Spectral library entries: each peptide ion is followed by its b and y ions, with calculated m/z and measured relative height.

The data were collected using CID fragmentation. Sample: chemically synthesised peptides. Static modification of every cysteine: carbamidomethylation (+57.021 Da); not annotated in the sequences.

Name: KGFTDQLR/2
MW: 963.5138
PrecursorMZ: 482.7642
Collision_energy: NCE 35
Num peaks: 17
175.119 10 y1
186.124 2 b2
266.148 1 y4^2
275.137 1 b5^2
288.203 5 y2
333.192 3 b3
339.166 1 b6^2
390.206 4 y6^2
416.262 40 y3
434.240 4 b4
531.289 17 y4
549.267 22 b5
632.336 19 y5
677.325 3 b6
779.405 19 y6
790.409 8 b7
836.426 100 y7

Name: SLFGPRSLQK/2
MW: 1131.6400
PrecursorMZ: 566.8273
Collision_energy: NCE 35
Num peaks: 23
201.123 9 b2
275.171 6 y2
316.198 1 y5^2
348.192 4 b3
364.724 3 y6^2
373.203 1 b7^2
388.255 3 y3
393.235 15 y7^2
405.213 3 b4
429.745 1 b8^2
466.769 100 y8^2
475.287 9 y4
502.266 8 b5
523.311 9 y9^2
631.389 1 y5
658.367 6 b6
728.441 18 y6
745.399 3 b7
785.463 35 y7
858.483 27 b8
932.531 26 y8
986.542 59 b9
1045.615 1 y9

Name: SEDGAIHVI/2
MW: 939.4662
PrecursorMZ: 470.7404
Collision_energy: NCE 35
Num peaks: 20
217.082 42 b2
231.170 4 y2
241.160 1 y4^2
305.190 1 y6^2
332.109 17 b3
355.659 2 b7^2
362.703 2 y7^2
368.229 25 y3
389.130 3 b4
405.193 12 b8^2
427.224 3 y8^2
460.167 10 b5
481.313 19 y4
552.350 7 y5
573.251 8 b6
609.372 22 y6
710.310 5 b7
724.399 100 y7
809.379 8 b8
853.441 1 y8

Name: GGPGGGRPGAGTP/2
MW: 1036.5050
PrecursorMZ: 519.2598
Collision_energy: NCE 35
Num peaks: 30
212.103 1 b3
217.118 1 y2
269.124 5 b4
270.138 1 b7^2
274.140 1 y3
326.146 6 b5
328.180 1 y7^2
345.177 1 y4
347.175 1 b9^2
356.690 1 y8^2
383.167 3 b6
385.201 1 y9^2
402.198 1 y5
411.204 1 b11^2
413.712 1 y10^2
461.728 50 b12^2
462.238 100 y11^2
490.749 1 y12^2
499.251 15 y6
539.268 24 b7
636.321 1 b8
655.352 2 y7
693.343 1 b9
712.374 7 y8
764.380 6 b10
769.395 9 y9
821.401 3 b11
826.417 3 y10
922.449 40 b12
923.469 21 y11

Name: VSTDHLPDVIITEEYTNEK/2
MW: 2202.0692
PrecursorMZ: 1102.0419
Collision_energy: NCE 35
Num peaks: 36
390.198 1 y3
491.246 1 y4
539.282 1 b10^2
540.241 5 b5
620.309 1 y10^2
646.348 1 b12^2
653.325 40 b6
654.309 14 y5
750.378 1 b7
775.391 1 b14^2
775.883 1 y13^2
783.352 4 y6
865.405 6 b8
900.954 14 y15^2
907.446 1 b16^2
912.395 5 y7
964.468 9 b17^2
964.473 9 b9
1008.992 2 y17^2
1013.442 13 y8
1028.989 4 b18^2
1052.508 2 y18^2
1077.557 13 b10
1126.526 12 y9
1190.642 10 b11
1239.610 11 y10
1291.689 1 b12
1338.679 8 y11
1420.732 5 b13
1453.706 2 y12
1549.774 7 b14
1550.758 100 y13
1663.843 9 y14
1712.838 2 b15
1813.885 2 b16
1927.928 2 b17

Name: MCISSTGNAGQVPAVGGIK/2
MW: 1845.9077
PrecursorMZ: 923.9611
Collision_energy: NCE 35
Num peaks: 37
292.078 2 b2
317.218 1 y3
374.240 14 y4
405.162 3 b3
463.277 1 y10^2
473.308 5 y5
492.194 3 b4
544.345 2 y6
579.227 1 b5
584.328 1 y13^2
641.398 100 y7
678.367 1 y15^2
680.274 2 b6
721.884 1 y16^2
737.296 1 b7
740.466 23 y8
778.426 7 y17^2
851.339 4 b8
858.441 1 y18^2
868.525 5 y9
925.547 1 y10
979.397 1 b10
996.584 11 y11
1107.456 8 b11
1110.627 6 y12
1167.648 18 y13
1206.524 38 b12
1268.696 10 y14
1303.577 1 b13
1355.728 7 y15
1374.614 3 b14
1442.760 10 y16
1473.682 12 b15
1530.704 1 b16
1555.844 2 y17
1587.725 1 b17
1700.809 2 b18

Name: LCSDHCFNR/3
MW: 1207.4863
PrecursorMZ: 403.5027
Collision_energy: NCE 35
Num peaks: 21
145.085 1 y2^2
175.119 1 y1
274.122 10 b2
289.162 2 y2
298.634 5 y4^2
307.124 6 b5^2
367.164 19 y5^2
387.139 2 b6^2
424.677 3 y6^2
436.230 5 y3
468.193 100 y7^2
476.181 1 b4
517.695 1 b8^2
548.208 78 y8^2
596.261 7 y4
613.240 2 b5
733.320 1 y5
773.271 1 b6
848.347 1 y6
920.339 1 b7
935.379 1 y7

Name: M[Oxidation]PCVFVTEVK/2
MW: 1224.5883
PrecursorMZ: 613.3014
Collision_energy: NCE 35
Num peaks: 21
245.095 14 b2
246.181 41 y2
288.174 1 y5^2
361.708 1 y6^2
375.224 8 y3
405.126 16 b3
411.242 2 y7^2
476.271 54 y4
491.257 42 y8^2
504.194 30 b4
539.784 32 y9^2
575.340 47 y5
651.263 8 b5
722.408 100 y6
750.331 21 b6
821.477 46 y7
851.379 6 b7
980.422 33 b8
981.507 78 y8
1078.560 18 y9
1079.490 19 b9